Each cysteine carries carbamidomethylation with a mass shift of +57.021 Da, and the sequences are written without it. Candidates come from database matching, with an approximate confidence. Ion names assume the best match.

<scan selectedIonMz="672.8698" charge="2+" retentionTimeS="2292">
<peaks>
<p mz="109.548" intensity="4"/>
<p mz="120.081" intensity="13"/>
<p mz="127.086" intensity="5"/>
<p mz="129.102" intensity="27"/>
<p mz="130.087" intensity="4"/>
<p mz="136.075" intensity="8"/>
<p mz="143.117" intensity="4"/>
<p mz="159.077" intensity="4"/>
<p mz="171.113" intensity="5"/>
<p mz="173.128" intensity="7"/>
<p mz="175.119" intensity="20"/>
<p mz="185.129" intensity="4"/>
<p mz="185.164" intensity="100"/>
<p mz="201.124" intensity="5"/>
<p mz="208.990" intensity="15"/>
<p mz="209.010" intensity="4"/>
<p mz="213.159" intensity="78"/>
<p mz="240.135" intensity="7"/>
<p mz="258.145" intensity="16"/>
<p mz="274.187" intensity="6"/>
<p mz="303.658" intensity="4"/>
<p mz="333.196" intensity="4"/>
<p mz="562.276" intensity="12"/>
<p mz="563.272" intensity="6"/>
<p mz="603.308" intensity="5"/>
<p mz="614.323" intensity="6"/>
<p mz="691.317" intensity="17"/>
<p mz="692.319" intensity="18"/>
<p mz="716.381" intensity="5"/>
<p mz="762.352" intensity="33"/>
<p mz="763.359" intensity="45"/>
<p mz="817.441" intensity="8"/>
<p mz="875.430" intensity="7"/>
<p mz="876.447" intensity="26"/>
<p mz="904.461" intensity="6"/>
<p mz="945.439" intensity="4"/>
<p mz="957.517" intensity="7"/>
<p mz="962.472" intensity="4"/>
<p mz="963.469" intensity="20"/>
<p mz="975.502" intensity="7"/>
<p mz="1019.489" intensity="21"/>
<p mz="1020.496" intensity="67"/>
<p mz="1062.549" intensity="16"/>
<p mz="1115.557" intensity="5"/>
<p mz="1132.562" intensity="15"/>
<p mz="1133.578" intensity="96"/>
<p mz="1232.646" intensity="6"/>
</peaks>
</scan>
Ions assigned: [(175.119, "y1"), (274.187, "y2"), (562.276, "y4"), (691.317, "y5"), (762.352, "y6"), (875.430, "y7"), (962.472, "y8"), (1019.489, "y9"), (1132.562, "y10"), (213.159, "b2"), (945.439, "y8-17"), (1115.557, "y10-17"), (185.164, "a2"), (143.117, "int(LG-28)"), (171.113, "int(LG)"), (173.128, "int(SI-28)"), (185.129, "int(IA)"), (201.124, "int(SI)"), (240.135, "int(LGS-18)"), (258.145, "int(LGS)")]
Ranked matches:
1. LVLGSIAEQCVR 99%
Calculated monoisotopic mass: 1343.7231 Da; Precursor error: +1.4 ppm; Share of listed intensity explained: 46%; Bond coverage: 9 of 11; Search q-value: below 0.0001; Order taken from the database: L1-V2, Q9-C10
Further peaks fit a co-eluting peptide: VLASASTLEAEVR, charge 2, m/z 673.37; its peaks: y5 603.308, y7 817.441, y9 975.502, y11 1133.578

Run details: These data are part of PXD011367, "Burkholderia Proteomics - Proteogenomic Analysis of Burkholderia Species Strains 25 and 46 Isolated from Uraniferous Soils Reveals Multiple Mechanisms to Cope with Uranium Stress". Sample from Burkholderia sp. H5.7(2011). Experimental condition: strain: SRS-46; genome: SAMN08567954; material: cells; treatment: uranyl nitrate; dose: 1000 µM uranium; time: 1 day; medium: 4 M medium with 0.04% yeast extract. The sample was digested using trypsin. Mass spectrometer used: Q Exactive.